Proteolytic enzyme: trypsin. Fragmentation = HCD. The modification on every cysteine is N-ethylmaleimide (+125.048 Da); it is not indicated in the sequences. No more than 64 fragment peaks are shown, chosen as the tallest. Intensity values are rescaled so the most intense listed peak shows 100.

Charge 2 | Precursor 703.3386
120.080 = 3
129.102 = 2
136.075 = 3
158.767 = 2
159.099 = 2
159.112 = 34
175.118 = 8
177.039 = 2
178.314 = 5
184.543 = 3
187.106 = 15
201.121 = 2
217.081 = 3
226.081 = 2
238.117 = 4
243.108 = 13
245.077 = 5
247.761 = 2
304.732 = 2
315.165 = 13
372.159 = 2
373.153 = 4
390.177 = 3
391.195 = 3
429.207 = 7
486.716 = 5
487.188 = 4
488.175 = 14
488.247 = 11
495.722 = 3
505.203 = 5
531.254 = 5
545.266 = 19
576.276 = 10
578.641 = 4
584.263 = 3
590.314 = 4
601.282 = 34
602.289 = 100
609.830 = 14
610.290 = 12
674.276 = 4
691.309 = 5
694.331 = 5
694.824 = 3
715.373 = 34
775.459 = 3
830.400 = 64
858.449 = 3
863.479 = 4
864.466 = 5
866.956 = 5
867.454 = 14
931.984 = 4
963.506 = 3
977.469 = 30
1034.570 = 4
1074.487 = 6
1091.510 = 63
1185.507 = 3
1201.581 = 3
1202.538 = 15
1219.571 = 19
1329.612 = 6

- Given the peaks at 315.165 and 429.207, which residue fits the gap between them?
  gap=114.042; residue=asparagine (N); residue mass=114.043

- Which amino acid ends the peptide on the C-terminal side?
  R = arginine.

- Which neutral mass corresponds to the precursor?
  The m/z less the proton mass (1.00728), all multiplied by 2, is 1404.663 Da.

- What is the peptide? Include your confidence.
  SVQNFDIGGPSER
ID confidence: 99%

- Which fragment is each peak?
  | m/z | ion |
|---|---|
| 120.08 | immonium F |
| 159.11 | a2 |
| 175.12 | y1 |
| 187.11 | b2 |
| 217.08 | int(SE) |
| 243.11 | int(QN) |
| 315.17 | b3 |
| 390.18 | int(QNF) |
| 391.20 | y3 |
| 429.21 | b4 |
| 488.25 | y4 |
| 505.20 | int(QNFD) |
| 545.27 | y5 |
| 576.28 | b5 |
| 601.28 | y11-H2O++ |
| 602.29 | y6 |
| 610.29 | y11++ |
| 674.28 | b6-NH3 |
| 691.31 | b6 |
| 694.33 | precursor-H2O++ |
| 694.82 | precursor-NH3++ |
| 715.37 | y7 |
| 830.40 | y8 |
| 977.47 | y9 |
| 1074.49 | y10-NH3 |
| 1091.51 | y10 |
| 1202.54 | y11-NH3 |
| 1219.57 | y11 |

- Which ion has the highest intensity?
  At m/z 602.289: y6, corresponding to the last 6 residues (GGPSER), charge 1+.